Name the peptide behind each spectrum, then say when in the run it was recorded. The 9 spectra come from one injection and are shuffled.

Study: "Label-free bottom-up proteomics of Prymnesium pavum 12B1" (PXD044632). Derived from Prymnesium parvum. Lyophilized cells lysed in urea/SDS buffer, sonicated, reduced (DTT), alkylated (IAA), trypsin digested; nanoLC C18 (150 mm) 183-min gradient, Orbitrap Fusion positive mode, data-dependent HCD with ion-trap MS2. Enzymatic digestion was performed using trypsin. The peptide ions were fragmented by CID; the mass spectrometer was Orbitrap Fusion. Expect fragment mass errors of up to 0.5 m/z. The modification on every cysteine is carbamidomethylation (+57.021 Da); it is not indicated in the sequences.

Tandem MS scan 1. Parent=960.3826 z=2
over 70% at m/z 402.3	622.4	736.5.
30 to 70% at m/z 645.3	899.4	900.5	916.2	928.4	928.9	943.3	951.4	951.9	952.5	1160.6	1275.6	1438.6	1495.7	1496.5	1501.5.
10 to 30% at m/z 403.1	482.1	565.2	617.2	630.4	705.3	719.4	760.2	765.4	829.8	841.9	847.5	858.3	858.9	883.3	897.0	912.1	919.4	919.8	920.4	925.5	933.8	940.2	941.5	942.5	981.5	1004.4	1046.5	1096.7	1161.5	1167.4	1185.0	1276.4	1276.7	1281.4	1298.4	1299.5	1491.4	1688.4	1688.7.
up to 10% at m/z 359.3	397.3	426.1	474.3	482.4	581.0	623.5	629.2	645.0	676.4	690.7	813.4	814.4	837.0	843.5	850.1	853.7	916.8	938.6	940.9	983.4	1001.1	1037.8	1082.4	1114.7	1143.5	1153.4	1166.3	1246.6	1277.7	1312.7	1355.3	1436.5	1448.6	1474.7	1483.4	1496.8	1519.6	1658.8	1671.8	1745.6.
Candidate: M[Oxidation]GGYGYDNM[Oxidation]YNGYGLGR 99%
Peak labels:
mz,ion
397.3,a4
402.3,y4
482.1,b5
565.2,y5
581.0,y10 2+
617.2,a6
622.4,y6
623.5,y6 isotope
645.3,b6
719.4,y7-NH3
736.5,y7
760.2,b7
829.8,y14 2+
899.4,y8
900.5,y8 isotope
951.4,precursor-H2O 2+
1004.4,b9-NH3
1046.5,y9
1143.5,y10-NH3
1160.6,y10
1161.5,y10 isotope
1167.4,b10-NH3
1275.6,y11
1281.4,b11-NH3
1298.4,b11
1438.6,y12
1495.7,y13
1496.5,y13 isotope
1501.5,b13-NH3
1658.8,y14
1688.7,b15
1745.6,b16
tR = 73.4 min

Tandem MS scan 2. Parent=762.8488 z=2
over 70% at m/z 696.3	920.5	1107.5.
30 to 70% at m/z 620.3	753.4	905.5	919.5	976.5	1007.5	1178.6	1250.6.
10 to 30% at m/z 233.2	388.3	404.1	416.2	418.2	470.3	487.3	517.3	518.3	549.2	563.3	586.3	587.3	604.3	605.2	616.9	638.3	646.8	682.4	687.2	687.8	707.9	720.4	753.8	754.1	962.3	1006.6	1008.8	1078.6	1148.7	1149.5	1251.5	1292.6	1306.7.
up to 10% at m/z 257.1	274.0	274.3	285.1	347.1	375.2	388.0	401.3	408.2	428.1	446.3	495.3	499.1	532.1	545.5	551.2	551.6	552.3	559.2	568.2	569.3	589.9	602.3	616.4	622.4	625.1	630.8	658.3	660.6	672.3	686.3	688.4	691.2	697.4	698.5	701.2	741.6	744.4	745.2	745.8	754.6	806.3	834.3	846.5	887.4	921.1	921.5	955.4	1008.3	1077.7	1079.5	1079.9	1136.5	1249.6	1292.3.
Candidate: GKFTEQDVAMANVD 99%
Peak labels:
mz,ion
233.2,y2
347.1,y3
401.3,y4-NH3
416.2,b4-H2O
418.2,y4
532.1,y5-NH3
549.2,y5
563.3,b5
602.3,y6-H2O
620.3,y6
646.8,b12 2+
691.2,b6
696.3,b13 2+
753.4,precursor-H2O 2+
806.3,b7
834.3,y8
887.4,b8-H2O
905.5,b8
962.3,y9
976.5,b9
1107.5,b10
1178.6,b11
1292.6,b12
tR = 65.4 min

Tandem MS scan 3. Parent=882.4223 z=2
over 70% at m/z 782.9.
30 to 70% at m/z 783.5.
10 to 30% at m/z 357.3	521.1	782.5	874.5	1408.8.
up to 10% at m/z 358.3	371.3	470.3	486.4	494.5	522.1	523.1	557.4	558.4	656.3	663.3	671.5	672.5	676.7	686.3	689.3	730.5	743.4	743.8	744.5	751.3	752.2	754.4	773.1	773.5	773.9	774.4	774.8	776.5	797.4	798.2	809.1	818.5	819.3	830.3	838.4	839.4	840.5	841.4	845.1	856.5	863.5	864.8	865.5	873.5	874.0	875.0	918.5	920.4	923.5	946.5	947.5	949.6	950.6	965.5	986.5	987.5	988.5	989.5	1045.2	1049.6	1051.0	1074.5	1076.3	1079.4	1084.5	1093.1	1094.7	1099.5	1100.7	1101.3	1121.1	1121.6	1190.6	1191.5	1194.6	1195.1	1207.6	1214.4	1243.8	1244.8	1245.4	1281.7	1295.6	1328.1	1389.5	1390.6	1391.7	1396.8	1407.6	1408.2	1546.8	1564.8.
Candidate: SLPADSDEMFNSLPLK 99%
Peak labels:
mz,ion
357.3,y3
358.3,y3 isotope
470.3,y4
557.4,y5
671.5,y6
686.3,b7
782.5,y14 2+
797.4,b8-H2O
818.5,y7
946.5,b9
949.6,y8
1190.6,b11-NH3
1207.6,b11
1390.6,b13-NH3
1391.7,b13-NH3 isotope
1407.6,b13
1546.8,y14-NH3
tR = 101.4 min

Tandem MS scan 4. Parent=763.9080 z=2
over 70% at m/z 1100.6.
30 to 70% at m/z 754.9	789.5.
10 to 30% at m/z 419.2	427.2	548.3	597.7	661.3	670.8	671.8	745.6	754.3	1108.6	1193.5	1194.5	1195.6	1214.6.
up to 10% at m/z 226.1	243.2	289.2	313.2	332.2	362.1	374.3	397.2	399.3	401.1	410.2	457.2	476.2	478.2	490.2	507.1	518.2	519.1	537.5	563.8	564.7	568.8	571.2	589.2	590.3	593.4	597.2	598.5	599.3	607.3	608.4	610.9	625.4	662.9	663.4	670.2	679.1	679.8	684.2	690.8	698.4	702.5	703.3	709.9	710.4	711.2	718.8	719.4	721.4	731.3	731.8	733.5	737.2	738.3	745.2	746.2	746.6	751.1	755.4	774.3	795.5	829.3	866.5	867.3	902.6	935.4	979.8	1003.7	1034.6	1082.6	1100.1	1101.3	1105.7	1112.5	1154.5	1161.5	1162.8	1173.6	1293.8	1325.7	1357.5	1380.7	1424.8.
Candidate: LAQNPTLQLEGQSK 99%
Peak labels:
mz,ion
313.2,b3
362.1,y3
399.3,a4
410.2,b4-NH3
419.2,y4
427.2,b4
548.3,y5
607.3,b6-H2O
608.4,b6-NH3
625.4,b6
661.3,y6
671.8,y12 2+
721.4,b7-NH3
738.3,b7
754.9,precursor-H2O 2+
789.5,y7
866.5,b8
902.6,y8
1082.6,y10-H2O
1100.6,y10
1108.6,b10
1214.6,y11
1293.8,b12
1325.7,y12-NH3
1380.7,b13
tR = 56.6 min

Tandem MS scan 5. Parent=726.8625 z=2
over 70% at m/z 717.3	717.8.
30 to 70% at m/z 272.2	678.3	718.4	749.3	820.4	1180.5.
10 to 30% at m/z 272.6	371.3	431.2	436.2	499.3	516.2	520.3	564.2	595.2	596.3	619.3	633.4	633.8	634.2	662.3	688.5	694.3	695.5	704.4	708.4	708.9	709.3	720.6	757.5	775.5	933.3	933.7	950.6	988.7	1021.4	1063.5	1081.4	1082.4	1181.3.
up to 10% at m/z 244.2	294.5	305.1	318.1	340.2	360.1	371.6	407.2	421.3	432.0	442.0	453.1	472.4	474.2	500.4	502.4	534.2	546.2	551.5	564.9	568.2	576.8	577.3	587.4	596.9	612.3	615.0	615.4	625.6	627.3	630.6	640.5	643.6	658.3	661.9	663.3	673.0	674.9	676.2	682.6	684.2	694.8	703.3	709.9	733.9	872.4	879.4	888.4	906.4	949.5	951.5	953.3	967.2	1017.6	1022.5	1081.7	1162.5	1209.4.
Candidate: VSYGLLAANQCTR 99%
Peak labels:
mz,ion
407.2,b4
436.2,y3
520.3,b5
546.2,y4-H2O
564.2,y4
615.4,b6-H2O
633.4,b6
633.8,y11 2+
678.3,y5
704.4,b7
717.8,precursor-H2O 2+
749.3,y6
757.5,b8-H2O
775.5,b8
820.4,y7
872.4,b9-NH3
933.3,y8
1017.6,b10
tR = 65.8 min

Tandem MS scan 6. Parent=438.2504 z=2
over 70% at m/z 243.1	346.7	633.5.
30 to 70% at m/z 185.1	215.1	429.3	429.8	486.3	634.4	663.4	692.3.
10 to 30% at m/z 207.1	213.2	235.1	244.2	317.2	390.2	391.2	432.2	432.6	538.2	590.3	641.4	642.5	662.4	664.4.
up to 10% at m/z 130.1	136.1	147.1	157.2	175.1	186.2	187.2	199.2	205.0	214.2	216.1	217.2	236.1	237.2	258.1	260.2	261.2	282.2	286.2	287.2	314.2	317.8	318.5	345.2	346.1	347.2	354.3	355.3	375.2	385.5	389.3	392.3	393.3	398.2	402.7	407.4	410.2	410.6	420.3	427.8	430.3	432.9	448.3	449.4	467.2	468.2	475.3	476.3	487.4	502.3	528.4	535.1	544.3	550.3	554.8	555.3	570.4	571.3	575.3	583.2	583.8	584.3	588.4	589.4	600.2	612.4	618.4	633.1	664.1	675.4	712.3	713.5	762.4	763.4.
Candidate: IEFPITR 98%
Peak labels:
mz,ion
157.2,y1-H2O
175.1,y1
215.1,a2
243.1,b2
317.2,y5 2+
389.3,y3
390.2,b3
429.3,precursor-H2O 2+
486.3,y4
633.5,y5
634.4,y5 isotope
762.4,y6
tR = 69.5 min

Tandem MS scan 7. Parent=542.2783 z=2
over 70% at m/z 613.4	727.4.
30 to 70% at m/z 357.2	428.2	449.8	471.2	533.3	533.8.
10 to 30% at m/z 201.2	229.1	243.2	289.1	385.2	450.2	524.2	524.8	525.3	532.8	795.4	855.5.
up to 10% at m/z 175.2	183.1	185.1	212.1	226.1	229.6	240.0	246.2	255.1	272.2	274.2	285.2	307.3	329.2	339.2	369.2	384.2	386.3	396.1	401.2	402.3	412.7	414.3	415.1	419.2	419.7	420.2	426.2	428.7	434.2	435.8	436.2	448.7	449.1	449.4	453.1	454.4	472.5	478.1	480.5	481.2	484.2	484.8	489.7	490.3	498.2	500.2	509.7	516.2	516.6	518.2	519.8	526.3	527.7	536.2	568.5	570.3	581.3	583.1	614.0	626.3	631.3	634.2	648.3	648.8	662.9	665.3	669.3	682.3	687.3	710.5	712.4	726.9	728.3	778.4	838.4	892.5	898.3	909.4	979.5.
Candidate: DLQNPNLNR 99%
Peak labels:
mz,ion
175.2,y1
201.2,a2
229.1,b2
272.2,y2-NH3
289.1,y2
329.2,a3
339.2,b3-H2O
357.2,b3
384.2,y3-H2O
385.2,y3-NH3
386.3,y3-NH3 isotope
402.3,y3
428.2,y7 2+
471.2,b4
533.3,precursor-H2O 2+
613.4,y5
665.3,b6-NH3
682.3,b6
727.4,y6
728.3,y6 isotope
778.4,b7-NH3
795.4,b7
838.4,y7-NH3
855.5,y7
892.5,b8-NH3
909.4,b8
tR = 37.3 min

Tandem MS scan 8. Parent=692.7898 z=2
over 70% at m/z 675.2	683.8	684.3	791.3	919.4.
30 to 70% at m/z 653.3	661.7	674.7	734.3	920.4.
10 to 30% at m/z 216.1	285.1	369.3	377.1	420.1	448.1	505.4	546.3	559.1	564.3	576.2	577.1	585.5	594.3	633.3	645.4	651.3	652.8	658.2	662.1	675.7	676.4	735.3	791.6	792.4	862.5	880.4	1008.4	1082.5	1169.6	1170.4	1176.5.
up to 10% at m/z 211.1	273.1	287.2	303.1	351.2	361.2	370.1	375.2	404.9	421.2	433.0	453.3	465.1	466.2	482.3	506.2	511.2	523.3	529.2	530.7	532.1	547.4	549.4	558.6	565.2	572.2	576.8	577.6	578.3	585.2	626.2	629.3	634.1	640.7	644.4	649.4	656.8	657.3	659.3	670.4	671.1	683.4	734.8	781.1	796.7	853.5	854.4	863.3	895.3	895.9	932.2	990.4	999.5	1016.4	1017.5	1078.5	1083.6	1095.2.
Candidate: TNSYGAGPMESDR 99%
Peak labels:
mz,ion
216.1,b2
273.1,y2-NH3
285.1,b3-H2O
303.1,b3
377.1,y3
448.1,b4-H2O
466.2,b4
523.3,b5
576.2,b6-H2O or y11-H2O 2+
585.5,y11 2+
594.3,b6
633.3,b7-H2O
651.3,b7
683.8,precursor-H2O 2+
734.3,y6
791.3,y7
862.5,y8
863.3,y8 isotope
919.4,y9
920.4,y9 isotope
990.4,b10-H2O
1008.4,b10
1078.5,b11-NH3
1082.5,y10
1083.6,y10 isotope
1169.6,y11
1170.4,y11 isotope
tR = 37.5 min

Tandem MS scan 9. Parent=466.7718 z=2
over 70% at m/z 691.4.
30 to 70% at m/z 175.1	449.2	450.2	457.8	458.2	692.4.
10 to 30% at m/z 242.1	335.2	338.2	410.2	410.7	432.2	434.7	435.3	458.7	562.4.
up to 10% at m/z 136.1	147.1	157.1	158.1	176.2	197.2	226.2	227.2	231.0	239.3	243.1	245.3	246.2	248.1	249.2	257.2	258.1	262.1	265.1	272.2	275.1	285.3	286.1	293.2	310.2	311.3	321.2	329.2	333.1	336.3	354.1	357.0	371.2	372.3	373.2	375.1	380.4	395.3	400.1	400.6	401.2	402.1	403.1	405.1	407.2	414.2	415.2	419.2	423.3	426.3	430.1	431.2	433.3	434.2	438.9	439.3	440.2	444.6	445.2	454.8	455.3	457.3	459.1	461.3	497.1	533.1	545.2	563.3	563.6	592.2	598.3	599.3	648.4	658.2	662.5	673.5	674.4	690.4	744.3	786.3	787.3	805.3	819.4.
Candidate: LKEQVSTK 99%
Peak labels:
mz,ion
147.1,y1
242.1,b2
248.1,y2
335.2,y3
410.2,y7 2+
458.2,precursor-H2O 2+
562.4,y5
563.3,y5 isotope
691.4,y6
692.4,y6 isotope
tR = 3.0 min